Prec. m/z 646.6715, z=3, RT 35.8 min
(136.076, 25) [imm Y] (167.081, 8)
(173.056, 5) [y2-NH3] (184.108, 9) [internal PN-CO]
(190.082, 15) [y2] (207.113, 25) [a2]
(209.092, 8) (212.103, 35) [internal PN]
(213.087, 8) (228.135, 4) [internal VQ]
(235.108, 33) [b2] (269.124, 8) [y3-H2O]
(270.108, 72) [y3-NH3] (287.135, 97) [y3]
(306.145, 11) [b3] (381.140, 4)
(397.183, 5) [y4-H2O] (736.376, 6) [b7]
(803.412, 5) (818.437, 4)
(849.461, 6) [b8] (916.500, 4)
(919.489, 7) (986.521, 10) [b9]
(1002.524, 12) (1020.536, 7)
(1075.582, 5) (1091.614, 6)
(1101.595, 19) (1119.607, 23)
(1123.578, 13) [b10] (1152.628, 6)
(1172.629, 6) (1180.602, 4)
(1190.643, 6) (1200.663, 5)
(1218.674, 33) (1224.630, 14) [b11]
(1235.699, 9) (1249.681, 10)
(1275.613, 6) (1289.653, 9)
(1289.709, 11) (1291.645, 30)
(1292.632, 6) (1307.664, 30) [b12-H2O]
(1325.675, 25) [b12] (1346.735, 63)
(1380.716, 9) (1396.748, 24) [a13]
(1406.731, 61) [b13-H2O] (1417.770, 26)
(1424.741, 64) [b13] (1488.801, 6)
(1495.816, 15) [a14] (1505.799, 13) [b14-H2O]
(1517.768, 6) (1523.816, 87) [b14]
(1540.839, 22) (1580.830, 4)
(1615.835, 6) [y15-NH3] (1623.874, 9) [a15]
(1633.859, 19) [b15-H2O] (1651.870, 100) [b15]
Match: YAAPPHVIHHTTVVQPNG, 99%
Elemental formula: C88H132N26O24 | Theoretical neutral mass: 1936.9908 Da | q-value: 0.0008 | From protein: Myelin-associated neurite-outgrowth inhibitor (FAM168B, A1KXE4) | Location: 109-126

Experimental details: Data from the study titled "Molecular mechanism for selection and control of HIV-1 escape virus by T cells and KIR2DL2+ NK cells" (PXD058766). The study's record names Homo sapiens and Human immunodeficiency virus 1. The sample: strain: CD4.221-C*12:02; material: B lymphoblastoid cells; treatment: HIV-1 NL4-3 PolV472A infection; genotype: virus Pol V472A mutant; time: 3 days post infection; extract: HLA class I peptides (W6/32 immunoprecipitation); fraction: odd fraction pool. Protease digestion: not performed. Spectra from Q Exactive HF.